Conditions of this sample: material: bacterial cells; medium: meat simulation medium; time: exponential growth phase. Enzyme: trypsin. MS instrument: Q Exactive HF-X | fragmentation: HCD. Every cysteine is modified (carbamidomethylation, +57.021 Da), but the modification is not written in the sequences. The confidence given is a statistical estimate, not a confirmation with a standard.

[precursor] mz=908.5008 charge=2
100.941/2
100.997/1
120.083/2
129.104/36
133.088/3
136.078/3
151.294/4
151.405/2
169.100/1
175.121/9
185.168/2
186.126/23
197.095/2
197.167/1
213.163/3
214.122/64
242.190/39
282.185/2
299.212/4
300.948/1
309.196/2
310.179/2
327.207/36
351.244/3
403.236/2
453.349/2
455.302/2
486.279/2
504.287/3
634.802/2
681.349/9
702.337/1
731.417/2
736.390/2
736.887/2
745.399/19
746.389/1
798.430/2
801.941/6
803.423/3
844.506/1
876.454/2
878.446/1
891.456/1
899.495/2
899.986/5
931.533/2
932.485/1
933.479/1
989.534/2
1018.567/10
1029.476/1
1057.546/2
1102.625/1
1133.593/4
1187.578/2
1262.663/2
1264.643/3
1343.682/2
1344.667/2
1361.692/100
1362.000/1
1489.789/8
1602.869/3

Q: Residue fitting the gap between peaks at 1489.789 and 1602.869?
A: The observed gap, 113.080, agrees with the residue mass of leucine or isoleucine (L/I), 113.084.

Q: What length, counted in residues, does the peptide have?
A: Residue count: 16.

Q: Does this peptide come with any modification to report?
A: No.

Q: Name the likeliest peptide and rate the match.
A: NVLKPMDSSLNITLDR
Assignment confidence: near certain
Could also be: none in contention

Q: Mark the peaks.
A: 175.121 (y1+), 403.236 (y3+), 504.287 (y4+), 731.417 (y6+), 844.506 (y7+), 931.533 (y8+), 1018.567 (y9+), 1133.593 (y10+), 1264.643 (y11+), 1361.692 (y12+), 681.349 (y12++), 1489.789 (y13+), 745.399 (y13++), 1602.869 (y14+), 801.941 (y14++), 214.122 (b2+), 327.207 (b3+), 455.302 (b4+), 798.430 (b7+), 486.279 (y4-H2O+), 1343.682 (y12-H2O+), 1344.667 (y12-NH3+), 736.390 (y13-H2O++), 736.887 (y13-NH3++), 197.095 (b2-NH3+), 309.196 (b3-H2O+), 310.179 (b3-NH3+), 186.126 (a2+), 299.212 (a3+), 899.495 (prec-H2O++), 899.986 (prec-NH3++), 185.168 (internal VL-CO), 213.163 (internal VL), 242.190 (internal LK)

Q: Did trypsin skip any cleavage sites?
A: No missed cleavages.

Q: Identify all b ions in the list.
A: b2, b3, b4 and b7.

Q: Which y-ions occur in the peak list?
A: y1, y3, y4, y6, y7, y8, y9, y10, y11, y12, y13 and y14.